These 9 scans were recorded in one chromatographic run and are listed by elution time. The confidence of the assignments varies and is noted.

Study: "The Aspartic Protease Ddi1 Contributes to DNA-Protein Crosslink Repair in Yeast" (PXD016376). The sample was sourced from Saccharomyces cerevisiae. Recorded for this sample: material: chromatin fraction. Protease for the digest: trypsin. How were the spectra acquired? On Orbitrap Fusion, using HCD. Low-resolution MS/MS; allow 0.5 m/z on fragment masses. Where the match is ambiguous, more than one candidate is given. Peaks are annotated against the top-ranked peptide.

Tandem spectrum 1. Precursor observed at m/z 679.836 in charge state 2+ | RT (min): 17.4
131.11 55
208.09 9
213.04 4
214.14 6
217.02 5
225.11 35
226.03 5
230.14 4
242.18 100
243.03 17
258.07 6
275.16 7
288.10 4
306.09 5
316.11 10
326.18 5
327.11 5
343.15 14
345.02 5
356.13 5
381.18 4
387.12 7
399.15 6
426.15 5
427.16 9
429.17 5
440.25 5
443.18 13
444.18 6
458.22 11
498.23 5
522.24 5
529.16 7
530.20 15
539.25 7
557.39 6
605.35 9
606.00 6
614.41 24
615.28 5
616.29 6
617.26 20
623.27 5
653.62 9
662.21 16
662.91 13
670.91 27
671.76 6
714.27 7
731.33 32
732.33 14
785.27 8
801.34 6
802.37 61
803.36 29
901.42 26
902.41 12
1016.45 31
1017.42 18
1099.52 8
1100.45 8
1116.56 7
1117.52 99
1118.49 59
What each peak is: 356.13 -> y3 +NSK[Label:13C(6)15N(2)], 443.18 -> y4 +S, 530.20 -> y5 +S, 617.26 -> y6 +S, 731.33 -> y7 +N, 802.37 -> y8 +A, 901.42 -> y9 +V, 1016.45 -> y10 +D, 1117.52 -> y11 +T, 623.27 -> y12(2+) +Q, 343.15 -> b3 +LQT, 458.22 -> b4 +D, 557.39 -> b5 +V, 426.15 -> y4-NH3, 785.27 -> y8-NH3, 614.41 -> y12-H2O(2+), 225.11 -> b2-NH3, 326.18 -> b3-NH3, 440.25 -> b4-H2O, 539.25 -> b5-H2O, 214.14 -> a2, 242.18 -> y2 or b2, 1100.45 -> b11-NH3 or y11-NH3, 670.91 -> precursor-H2O(2+), 732.33 -> y7 13C, 803.36 -> y8 13C, 902.41 -> y9 13C, 1017.42 -> y10 13C, 1118.49 -> y11 13C
Peptide call: LQTDVANSSSNSK[Label:13C(6)15N(2)] [99%]
Elemental formula: C47[13C]6H91N15[15N]2O24
Share of listed intensity explained: 70%
Protein: DNA-directed RNA polymerase I subunit RPA190 (RPA190, P10964)

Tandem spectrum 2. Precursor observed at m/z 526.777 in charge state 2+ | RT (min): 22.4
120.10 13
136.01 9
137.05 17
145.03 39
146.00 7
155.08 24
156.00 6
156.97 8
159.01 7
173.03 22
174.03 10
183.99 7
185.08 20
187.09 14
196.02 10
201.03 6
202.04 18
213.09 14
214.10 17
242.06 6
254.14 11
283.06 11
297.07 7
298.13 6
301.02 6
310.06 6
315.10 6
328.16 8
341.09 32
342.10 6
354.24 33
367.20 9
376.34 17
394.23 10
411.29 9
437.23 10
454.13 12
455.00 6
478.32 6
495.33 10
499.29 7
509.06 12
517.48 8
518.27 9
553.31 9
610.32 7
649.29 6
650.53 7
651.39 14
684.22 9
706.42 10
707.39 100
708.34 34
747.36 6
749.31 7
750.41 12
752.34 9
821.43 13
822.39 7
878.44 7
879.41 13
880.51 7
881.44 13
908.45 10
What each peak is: 155.08 -> y1 +K[Label:13C(6)15N(2)], 254.14 -> y2 +V, 367.20 -> y3 +L, 495.33 -> y4 +Q, 610.32 -> y5 +D, 707.39 -> y6 +P, 354.24 -> y6(2+), 821.43 -> y7 +N, 411.29 -> y7(2+), 908.45 -> y8 +S, 145.03 -> b2 +GS, 137.05 -> y1-H2O, 478.32 -> y4-NH3, 214.10 -> b3-H2O, 328.16 -> b4-H2O, 881.44 -> b9-NH3, 708.34 -> y6 13C, 822.39 -> y7 13C
Peptide call: GSSNPDQLVK[Label:13C(6)15N(2)] [99%]
Elemental formula: C37[13C]6H73N11[15N]2O17
Share of listed intensity explained: 44%
Protein: Casein kinase II subunit alpha' (CKA2, P19454)

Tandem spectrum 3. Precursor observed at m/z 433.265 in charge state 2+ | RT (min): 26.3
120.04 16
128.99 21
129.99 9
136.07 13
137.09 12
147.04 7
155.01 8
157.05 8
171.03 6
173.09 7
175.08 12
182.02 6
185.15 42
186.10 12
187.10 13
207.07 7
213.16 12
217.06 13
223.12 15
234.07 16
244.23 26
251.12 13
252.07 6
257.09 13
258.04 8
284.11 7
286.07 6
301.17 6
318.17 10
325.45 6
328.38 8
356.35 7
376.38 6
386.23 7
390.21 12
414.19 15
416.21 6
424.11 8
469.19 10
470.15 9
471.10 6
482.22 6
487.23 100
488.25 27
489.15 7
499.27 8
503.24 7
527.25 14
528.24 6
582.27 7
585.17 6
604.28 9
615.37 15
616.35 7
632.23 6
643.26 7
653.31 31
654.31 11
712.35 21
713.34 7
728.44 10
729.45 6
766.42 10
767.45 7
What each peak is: 155.01 -> y1 +K[Label:13C(6)15N(2)], 653.31 -> y6, 766.42 -> y7 +L, 213.16 -> b2 +VL, 469.19 -> b5 +ANA, 185.15 -> a2, 654.31 -> y6 13C
Peptide call: VLANALEK[Label:13C(6)15N(2)] [80%]; else none of these [20%]

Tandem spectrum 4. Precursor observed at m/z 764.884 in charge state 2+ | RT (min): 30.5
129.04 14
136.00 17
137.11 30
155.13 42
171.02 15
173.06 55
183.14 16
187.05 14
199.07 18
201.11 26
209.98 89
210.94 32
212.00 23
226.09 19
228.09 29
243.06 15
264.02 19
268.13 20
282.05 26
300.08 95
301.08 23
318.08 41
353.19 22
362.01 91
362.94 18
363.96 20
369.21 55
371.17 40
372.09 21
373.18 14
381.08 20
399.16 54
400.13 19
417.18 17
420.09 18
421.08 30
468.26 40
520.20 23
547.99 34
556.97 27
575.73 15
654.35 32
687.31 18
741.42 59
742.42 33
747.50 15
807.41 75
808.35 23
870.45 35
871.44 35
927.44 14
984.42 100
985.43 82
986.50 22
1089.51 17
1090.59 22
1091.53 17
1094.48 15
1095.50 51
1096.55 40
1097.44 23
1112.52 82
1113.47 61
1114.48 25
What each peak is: 155.13 -> y1 +K[Label:13C(6)15N(2)], 268.13 -> y2 +L, 369.21 -> y3 +T, 468.26 -> y4 +V, 654.35 -> y6 +GE, 741.42 -> y7 +S, 371.17 -> y7(2+), 870.45 -> y8 +E, 984.42 -> y9 +N, 1112.52 -> y10 +Q, 556.97 -> y10(2+), 318.08 -> b3 +EST, 417.18 -> b4 +V, 137.11 -> y1-H2O, 1094.48 -> y10-H2O, 199.07 -> b2-H2O, 300.08 -> b3-H2O, 399.16 -> b4-H2O, 400.13 -> b4-H2O 13C, 742.42 -> y7 13C, 1113.47 -> y10 13C
Peptide call: ESTVQNESGEVTLK[Label:13C(6)15N(2)] [99%]
Elemental formula: C56[13C]6H105N15[15N]2O27
Share of listed intensity explained: 42%
Protein: RNA-binding protein NAB6 (NAB6, Q03735)

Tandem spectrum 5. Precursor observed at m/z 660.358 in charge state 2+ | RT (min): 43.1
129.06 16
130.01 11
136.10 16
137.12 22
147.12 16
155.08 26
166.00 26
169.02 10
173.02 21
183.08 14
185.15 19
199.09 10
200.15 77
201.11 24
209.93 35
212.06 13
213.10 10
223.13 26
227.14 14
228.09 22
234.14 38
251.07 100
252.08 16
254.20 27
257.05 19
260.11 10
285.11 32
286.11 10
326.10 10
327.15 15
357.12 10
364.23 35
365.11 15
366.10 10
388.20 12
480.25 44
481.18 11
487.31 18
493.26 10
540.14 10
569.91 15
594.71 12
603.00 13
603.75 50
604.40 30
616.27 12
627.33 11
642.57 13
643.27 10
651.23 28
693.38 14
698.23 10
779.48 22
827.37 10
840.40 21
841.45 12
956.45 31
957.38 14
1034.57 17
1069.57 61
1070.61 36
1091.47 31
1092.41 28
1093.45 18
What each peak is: 155.08 -> y1 +K[Label:13C(6)15N(2)], 254.20 -> y2 +V, 480.25 -> y4 +PE, 627.33 -> y5 +F, 698.23 -> y6 +A, 827.37 -> y7 +E, 956.45 -> y8 +E, 1069.57 -> y9 +L, 603.75 -> y10(2+) +H, 251.07 -> b2 +LH, 364.23 -> b3 +L, 493.26 -> b4 +E, 693.38 -> b6 +EA, 840.40 -> b7 +F, 137.12 -> y1-H2O, 223.13 -> a2, 651.23 -> precursor-H2O(2+), 481.18 -> y4 13C, 841.45 -> b7 13C, 957.38 -> y8 13C, 1070.61 -> y9 13C
Peptide call: LHLEEAFPEVK[Label:13C(6)15N(2)] [99%]
Elemental formula: C55[13C]6H94N12[15N]2O18
Share of listed intensity explained: 43%
Protein: Adenine phosphoribosyltransferase 1 (APT1, P49435)

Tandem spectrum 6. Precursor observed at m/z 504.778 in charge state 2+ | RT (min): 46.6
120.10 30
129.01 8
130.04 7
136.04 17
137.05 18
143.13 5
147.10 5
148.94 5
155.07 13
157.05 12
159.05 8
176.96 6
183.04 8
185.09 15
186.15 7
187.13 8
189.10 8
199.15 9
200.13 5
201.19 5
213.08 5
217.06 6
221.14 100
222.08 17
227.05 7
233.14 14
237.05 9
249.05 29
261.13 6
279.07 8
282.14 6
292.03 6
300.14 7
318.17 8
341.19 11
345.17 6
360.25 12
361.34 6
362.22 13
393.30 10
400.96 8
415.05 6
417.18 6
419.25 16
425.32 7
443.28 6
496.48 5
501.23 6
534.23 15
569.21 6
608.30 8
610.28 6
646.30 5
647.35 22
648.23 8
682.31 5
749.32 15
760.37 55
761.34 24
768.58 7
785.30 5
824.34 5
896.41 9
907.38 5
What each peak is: 155.07 -> y1 +K[Label:13C(6)15N(2)], 318.17 -> y2 +Y, 419.25 -> y3 +T, 534.23 -> y4 +D, 647.35 -> y5 +I, 760.37 -> y6 +L, 907.38 -> y7 +F, 249.05 -> b2 +TF, 362.22 -> b3 +L, 137.05 -> y1-H2O, 300.14 -> y2-H2O, 221.14 -> a2, 120.10 -> F immonium, 136.04 -> Y immonium, 648.23 -> y5 13C, 761.34 -> y6 13C
Peptide call: TFLIDTYK[Label:13C(6)15N(2)] [99%]
Elemental formula: C42[13C]6H73N7[15N]2O14
Share of listed intensity explained: 51%
Protein: Large ribosomal subunit protein uL10m (MRPL11, P36521)

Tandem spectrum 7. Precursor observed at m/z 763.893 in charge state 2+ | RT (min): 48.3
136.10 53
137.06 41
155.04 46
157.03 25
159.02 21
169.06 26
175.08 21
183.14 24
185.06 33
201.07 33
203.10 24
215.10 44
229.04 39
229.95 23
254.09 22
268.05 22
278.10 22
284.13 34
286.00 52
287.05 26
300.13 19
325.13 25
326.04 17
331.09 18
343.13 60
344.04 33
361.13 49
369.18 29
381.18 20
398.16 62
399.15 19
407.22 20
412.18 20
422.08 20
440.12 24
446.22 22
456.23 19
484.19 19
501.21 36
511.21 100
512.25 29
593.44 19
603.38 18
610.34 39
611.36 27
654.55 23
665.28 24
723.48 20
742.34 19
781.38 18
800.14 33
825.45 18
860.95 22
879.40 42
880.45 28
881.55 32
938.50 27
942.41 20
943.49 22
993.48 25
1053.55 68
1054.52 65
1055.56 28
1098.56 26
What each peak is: 155.04 -> y1 +K[Label:13C(6)15N(2)], 284.13 -> y2 +E, 398.16 -> y3 +N, 511.21 -> y4 +L, 610.34 -> y5 +V, 723.48 -> y6 +L, 938.50 -> y8 +NT, 1053.55 -> y9 +D, 203.10 -> b2 +DS, 361.13 -> b4 +TG, 381.18 -> y3-NH3, 185.06 -> b2-H2O, 286.00 -> b3-H2O, 343.13 -> b4-H2O, 456.23 -> b5-H2O, 175.08 -> a2, 446.22 -> a5, 399.15 -> y3 13C, 512.25 -> y4 13C
Peptide call: DSTGIDNTLVLNEK[Label:13C(6)15N(2)] [99%]
Elemental formula: C57[13C]6H107N15[15N]2O26
Share of listed intensity explained: 38%
Protein: Alanine/arginine aminopeptidase (AAP1, P37898)

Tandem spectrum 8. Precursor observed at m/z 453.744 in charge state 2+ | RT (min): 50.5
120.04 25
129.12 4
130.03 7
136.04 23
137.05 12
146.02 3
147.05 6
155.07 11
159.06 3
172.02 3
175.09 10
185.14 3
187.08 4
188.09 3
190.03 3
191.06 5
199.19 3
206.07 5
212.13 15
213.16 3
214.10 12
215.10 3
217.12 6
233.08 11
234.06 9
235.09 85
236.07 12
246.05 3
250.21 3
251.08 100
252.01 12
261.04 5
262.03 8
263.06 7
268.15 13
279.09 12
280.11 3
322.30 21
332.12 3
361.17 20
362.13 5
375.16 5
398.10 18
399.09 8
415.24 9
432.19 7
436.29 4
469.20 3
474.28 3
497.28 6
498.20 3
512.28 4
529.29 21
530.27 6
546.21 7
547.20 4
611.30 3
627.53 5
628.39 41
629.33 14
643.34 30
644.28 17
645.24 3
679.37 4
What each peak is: 155.07 -> y1 +K[Label:13C(6)15N(2)], 268.15 -> y2 +L, 415.24 -> y3 +F, 529.29 -> y4 +N, 628.39 -> y5 +V, 279.09 -> b2 +DY, 250.21 -> y2-H2O, 512.28 -> y4-NH3, 261.04 -> b2-H2O, 251.08 -> a2, 120.04 -> F immonium, 136.04 -> Y immonium, 530.27 -> y4 13C, 629.33 -> y5 13C
Peptide call: DYVNFLK[Label:13C(6)15N(2)] [99%]
Elemental formula: C37[13C]6H63N7[15N]2O12
Share of listed intensity explained: 39%
Protein: Phosphoglucomutase 2 (PGM2, P37012)

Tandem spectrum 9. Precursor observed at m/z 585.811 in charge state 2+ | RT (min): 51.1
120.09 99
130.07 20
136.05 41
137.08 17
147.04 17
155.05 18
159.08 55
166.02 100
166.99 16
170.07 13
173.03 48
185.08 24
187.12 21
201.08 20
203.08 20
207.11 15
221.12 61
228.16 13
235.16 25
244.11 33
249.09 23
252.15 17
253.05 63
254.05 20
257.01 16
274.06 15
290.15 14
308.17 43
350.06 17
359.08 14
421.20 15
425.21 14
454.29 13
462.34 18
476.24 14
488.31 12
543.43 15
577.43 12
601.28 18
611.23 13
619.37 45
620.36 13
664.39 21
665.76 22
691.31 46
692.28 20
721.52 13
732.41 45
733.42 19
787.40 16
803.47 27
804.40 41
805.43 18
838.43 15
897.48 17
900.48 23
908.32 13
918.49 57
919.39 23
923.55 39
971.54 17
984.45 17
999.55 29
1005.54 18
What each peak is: 166.02 -> y1 +F, 253.05 -> y2 +S, 308.17 -> b3 +GIH, 619.37 -> b6 +PTI, 732.41 -> b7 +I, 803.47 -> b8 +A, 918.49 -> b9 +D, 1005.54 -> b10 +S, 421.20 -> y4-H2O, 290.15 -> b3-H2O, 488.31 -> b5-H2O, 601.28 -> b6-H2O, 900.48 -> b9-H2O, 120.09 -> F immonium, 620.36 -> b6 13C, 733.42 -> b7 13C, 919.39 -> b9 13C
Peptide call: GIHPTIIADSF [99%]
Elemental formula: C54H83N13O16
Share of listed intensity explained: 38%
Protein: T-complex protein 1 subunit delta (CCT4, P39078)